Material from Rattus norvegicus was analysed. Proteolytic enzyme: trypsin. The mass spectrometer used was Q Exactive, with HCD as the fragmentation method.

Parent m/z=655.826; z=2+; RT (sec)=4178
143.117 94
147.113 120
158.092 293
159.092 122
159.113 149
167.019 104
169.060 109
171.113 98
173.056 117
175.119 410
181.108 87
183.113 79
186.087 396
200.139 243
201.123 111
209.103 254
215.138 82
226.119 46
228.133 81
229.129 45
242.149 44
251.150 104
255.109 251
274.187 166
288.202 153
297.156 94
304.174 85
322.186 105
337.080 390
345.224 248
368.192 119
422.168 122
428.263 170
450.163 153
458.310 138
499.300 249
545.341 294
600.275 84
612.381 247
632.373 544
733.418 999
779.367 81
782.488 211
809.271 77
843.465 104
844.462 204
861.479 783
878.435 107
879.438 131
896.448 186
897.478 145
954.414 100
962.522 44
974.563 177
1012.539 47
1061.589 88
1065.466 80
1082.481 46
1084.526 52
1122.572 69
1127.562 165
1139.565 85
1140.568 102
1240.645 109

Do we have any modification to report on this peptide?
Yes, it is modified: trioxidation on C3.

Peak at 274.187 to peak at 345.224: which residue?
That is a gap of 71.037, so it matches alanine (A) (residue mass 71.037).

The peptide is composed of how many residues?
Peptide length = 12 residues.

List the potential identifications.
NAC[Trioxidation]LQTSSLAVR
How sure: fairly confident, 90%

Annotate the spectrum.
733.418 -> y7 | 861.479 -> y8 | 632.373 -> y6 | 175.119 -> y1 | 186.087 -> b2 | 337.080 -> b3 | 545.341 -> y5 | 158.092 -> a2 | 345.224 -> y3 | 974.563 -> y9 | 274.187 -> y2 | 450.163 -> b4 | 458.310 -> y4 | 422.168 -> a4 | 201.123 -> int(SL) | 169.060 -> b2-NH3 | 843.465 -> y8-H2O | 171.113 -> int(AV) | 143.117 -> int(AV-CO) | 183.113 -> int(SL-H2O) | 242.149 -> int(LQ)

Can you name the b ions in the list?
b2, b3 and b4.

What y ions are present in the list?
y1, y2, y3, y4, y5, y6, y7, y8 and y9.

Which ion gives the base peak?
The identity of the m/z 733.418 peak is y7: the last 7 residues (TSSLAVR), charge 1+.